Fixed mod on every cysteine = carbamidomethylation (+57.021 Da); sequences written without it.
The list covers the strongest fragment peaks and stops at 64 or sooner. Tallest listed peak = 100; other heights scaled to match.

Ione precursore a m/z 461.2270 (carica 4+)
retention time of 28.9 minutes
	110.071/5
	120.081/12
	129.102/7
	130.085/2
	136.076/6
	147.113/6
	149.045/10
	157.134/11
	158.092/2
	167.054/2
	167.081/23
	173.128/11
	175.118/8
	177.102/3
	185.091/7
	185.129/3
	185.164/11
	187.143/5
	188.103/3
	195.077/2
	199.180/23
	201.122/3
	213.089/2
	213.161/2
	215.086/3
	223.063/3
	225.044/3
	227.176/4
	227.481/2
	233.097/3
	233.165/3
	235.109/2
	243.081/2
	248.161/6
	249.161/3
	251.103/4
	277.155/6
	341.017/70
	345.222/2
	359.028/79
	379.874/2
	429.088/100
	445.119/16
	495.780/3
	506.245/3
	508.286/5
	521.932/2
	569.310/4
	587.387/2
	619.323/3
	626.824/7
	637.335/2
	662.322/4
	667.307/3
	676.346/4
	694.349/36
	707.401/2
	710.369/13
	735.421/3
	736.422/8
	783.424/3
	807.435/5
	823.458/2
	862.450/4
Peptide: EMETVDFKDKLEETK - probable
Mods: none | Monoisotopic mass: 1840.8764 Da | Precursor mass error: +1.3 ppm | Share of listed intensity explained: 12% | Bond coverage: 9 of 14 | From protein: Serpin B5 (SERPINB5, A0A3Q1NF64) | Position in protein: 159-173 | Order not fixed by the main ion series: E1-T4, D9-K10
Ions assigned:
	110.071/5 <?>
	120.081/12 <immonium F>
	129.102/7 <y(1)-18>
	130.085/2 <y(1)-17>
	136.076/6 <?>
	147.113/6 <y(1)>
	149.045/10 <?>
	157.134/11 <?>
	158.092/2 <?>
	167.054/2 <?>
	167.081/23 <?>
	173.128/11 <?>
	175.118/8 <?>
	177.102/3 <?>
	185.091/7 <?>
	185.129/3 <?>
	185.164/11 <?>
	187.143/5 <?>
	188.103/3 <?>
	195.077/2 <?>
	199.180/23 <?>
	201.122/3 <?>
	213.089/2 <?>
	213.161/2 <?>
	215.086/3 <?>
	223.063/3 <?>
	225.044/3 <?>
	227.176/4 <?>
	227.481/2 <?>
	233.097/3 <a(2)>
	233.165/3 <?>
	235.109/2 <?>
	243.081/2 <b(2)-18>
	248.161/6 <y(2)>
	249.161/3 <?>
	251.103/4 <?>
	277.155/6 <?>
	341.017/70 <?>
	345.222/2 <?>
	359.028/79 <?>
	379.874/2 <y(9)(3+)>
	429.088/100 <?>
	445.119/16 <?>
	495.780/3 <y(8)(2+)>
	506.245/3 <y(4)>
	508.286/5 <?>
	521.932/2 <?>
	569.310/4 <y(9)(2+)>
	587.387/2 <?>
	619.323/3 <y(5)>
	626.824/7 <y(10)(2+)>
	637.335/2 <?>
	662.322/4 <?>
	667.307/3 <?>
	676.346/4 <y(11)(2+)>
	694.349/36 <?>
	707.401/2 <?>
	710.369/13 <?>
	735.421/3 <?>
	736.422/8 <?>
	783.424/3 <?>
	807.435/5 <?>
	823.458/2 <?>
	862.450/4 <y(7)>

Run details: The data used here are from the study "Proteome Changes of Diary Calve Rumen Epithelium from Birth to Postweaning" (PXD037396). Origin (species): Bos taurus. Digestion protease: trypsin. Measured on Q Exactive HF (HCD).